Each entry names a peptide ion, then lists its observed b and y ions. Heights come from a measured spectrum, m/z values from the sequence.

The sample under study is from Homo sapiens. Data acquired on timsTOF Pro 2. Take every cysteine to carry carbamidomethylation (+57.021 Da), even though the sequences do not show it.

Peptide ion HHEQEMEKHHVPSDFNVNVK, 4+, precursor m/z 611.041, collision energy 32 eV
360.224 (76%) [y3]
510.261 (100%) [y9++]
573.336 (39%) [y5]
593.757 (89%) [b9++]
661.269 (67%) [b5]
662.286 (67%) [b10++]
711.820 (61%) [b11++]
720.404 (28%) [y6]
922.463 (55%) [y8]
1019.494 (45%) [y17++]
1019.516 (57%) [y9]

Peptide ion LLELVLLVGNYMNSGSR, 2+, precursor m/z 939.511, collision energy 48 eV
227.175 (62%) [b2]
356.218 (100%) [b3]
406.204 (54%) [y4]
469.302 (60%) [b4]
520.247 (16%) [y5]
568.370 (48%) [b5]
651.288 (38%) [y6]
681.455 (97%) [b6]
794.539 (44%) [b7]
814.351 (35%) [y7]
893.607 (30%) [b8]
928.394 (21%) [y8]
985.416 (81%) [y9]
1084.484 (38%) [y10]
1197.568 (43%) [y11]
1310.652 (41%) [y12]
1409.721 (28%) [y13]

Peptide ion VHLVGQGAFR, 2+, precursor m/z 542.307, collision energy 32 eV
350.219 (37%) [b3]
578.305 (42%) [y5]
635.326 (100%) [y6]
734.394 (27%) [y7]
847.478 (58%) [y8]

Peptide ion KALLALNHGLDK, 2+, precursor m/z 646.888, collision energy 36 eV
262.140 (99%) [y2]
313.223 (85%) [b3]
375.224 (45%) [y3]
426.307 (77%) [b4]
432.245 (100%) [y4]
497.345 (72%) [b5]
569.304 (82%) [y5]
610.429 (32%) [b6]
683.347 (40%) [y6]
724.472 (52%) [b7]
796.431 (76%) [y7]
861.531 (57%) [b8]
867.468 (62%) [y8]
918.552 (17%) [b9]
980.552 (46%) [y9]
1031.636 (80%) [b10]
1093.636 (85%) [y10]
1146.663 (76%) [b11]
1164.674 (42%) [y11]

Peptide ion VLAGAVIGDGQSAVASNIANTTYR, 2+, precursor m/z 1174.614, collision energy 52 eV
511.324 (77%) [b6]
624.408 (100%) [b7]
1039.517 (75%) [y9]
1110.554 (75%) [y10]
1209.622 (93%) [y11]
1367.691 (60%) [y13]